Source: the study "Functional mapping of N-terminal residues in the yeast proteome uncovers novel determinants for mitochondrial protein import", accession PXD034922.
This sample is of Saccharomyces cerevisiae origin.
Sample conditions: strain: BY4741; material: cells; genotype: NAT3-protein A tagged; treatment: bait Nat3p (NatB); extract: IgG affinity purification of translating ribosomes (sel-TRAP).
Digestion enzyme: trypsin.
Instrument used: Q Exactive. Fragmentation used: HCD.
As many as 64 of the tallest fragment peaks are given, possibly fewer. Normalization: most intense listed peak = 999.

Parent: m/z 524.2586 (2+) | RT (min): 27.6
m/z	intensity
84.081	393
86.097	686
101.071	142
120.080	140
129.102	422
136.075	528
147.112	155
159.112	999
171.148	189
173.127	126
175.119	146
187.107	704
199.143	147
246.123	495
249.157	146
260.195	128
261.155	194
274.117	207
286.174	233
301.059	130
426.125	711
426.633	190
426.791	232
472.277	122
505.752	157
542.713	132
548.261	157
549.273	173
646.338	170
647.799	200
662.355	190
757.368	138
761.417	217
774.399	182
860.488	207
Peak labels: y1 +K at 147.112, y2 +I at 260.195, y4 +PD at 472.277, y6 +SS at 646.338, y7 +Q at 774.399, b2 +SW at 274.117, y1-H2O at 129.102, y7-NH3 at 757.368, a2 at 246.123, imm. K-NH3 at 84.081, imm. L/I at 86.097, imm. Q at 101.071
Best hit: SWQSSPDIK (confidence 99%)
Mods: none
Chemical formula: C46H70N12O16
Calculated mass: 1046.5033 Da
Explained intensity: 34%
Bond coverage: 5 of 8
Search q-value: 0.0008
Species: Saccharomyces cerevisiae
Residues the ladder does not order: S1-W2, P6-D7